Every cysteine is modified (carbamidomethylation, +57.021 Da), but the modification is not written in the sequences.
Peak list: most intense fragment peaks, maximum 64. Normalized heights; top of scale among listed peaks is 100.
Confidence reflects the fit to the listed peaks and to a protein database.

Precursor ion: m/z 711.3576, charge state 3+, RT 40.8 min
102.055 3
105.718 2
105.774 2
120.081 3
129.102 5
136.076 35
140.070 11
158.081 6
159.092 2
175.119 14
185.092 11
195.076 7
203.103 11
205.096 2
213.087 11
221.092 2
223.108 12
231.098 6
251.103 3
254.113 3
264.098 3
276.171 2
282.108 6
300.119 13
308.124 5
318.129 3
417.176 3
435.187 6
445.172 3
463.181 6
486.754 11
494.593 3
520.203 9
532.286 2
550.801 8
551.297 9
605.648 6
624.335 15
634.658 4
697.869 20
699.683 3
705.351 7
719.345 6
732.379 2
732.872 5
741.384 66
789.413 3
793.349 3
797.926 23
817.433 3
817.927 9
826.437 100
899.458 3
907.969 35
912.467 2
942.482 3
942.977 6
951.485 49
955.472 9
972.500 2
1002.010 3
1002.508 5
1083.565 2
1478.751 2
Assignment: ETSYGLSFFKPRPGNFER (firm)
Formula: C98H142N26O28
Theoretical neutral mass: 2131.0487 Da
Precursor error: +1.1 ppm
Intensity explained: 86%
Cleavages seen: 12 of 17
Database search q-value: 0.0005
Species: Homo sapiens
Measured neutral mass: 2131.051 Da
Residues whose order the peaks leave open: P11-R12, P13-E17
Marked peaks: y1 +R at 175.12; y6 at 719.35; y8 +PR at 972.50; y8(2+) at 486.75; y9(2+) +K at 550.80; y10(2+) +F at 624.34; y11(2+) +F at 697.87; y12(2+) +S at 741.38; y13(2+) +L at 797.93; y14(2+) +G at 826.44; y15(2+) +Y at 907.97; y15(3+) at 605.65; y16(2+) +S at 951.49; y16(3+) at 634.66; y17(2+) +T at 1002.01; b2 +ET at 231.10; b3 +S at 318.13; y8-NH3 at 955.47; y9-NH3 at 1083.57; y12-H2O(2+) at 732.38; y12-NH3(2+) at 732.87; y13-NH3(2+) at 789.41; y14-H2O(2+) at 817.43; y14-NH3(2+) at 817.93; y15-NH3(2+) at 899.46; y16-H2O(2+) at 942.48; y16-NH3(2+) at 942.98; b2-H2O at 213.09; b3-H2O at 300.12; b4-H2O at 463.18; b5-H2O at 520.20; a1 at 102.06; a2 at 203.10; precursor-H2O(3+) at 705.35; internal YG at 221.09; internal SY-CO at 223.11; internal SY at 251.10; internal FK at 276.17; internal SYG at 308.12; immonium F at 120.08; immonium Y at 136.08; y9(2+) isotope at 551.30; y17(2+) isotope at 1002.51

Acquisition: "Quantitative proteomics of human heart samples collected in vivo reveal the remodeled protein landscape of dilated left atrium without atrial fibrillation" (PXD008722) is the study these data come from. Source species: Homo sapiens. Recorded for this sample: material: right atrium biopsy; clinical group: mitral valve regurgitation; fraction: 5. Peptides were produced with trypsin as the protease. Note that the data were acquired on Q Exactive with HCD fragmentation.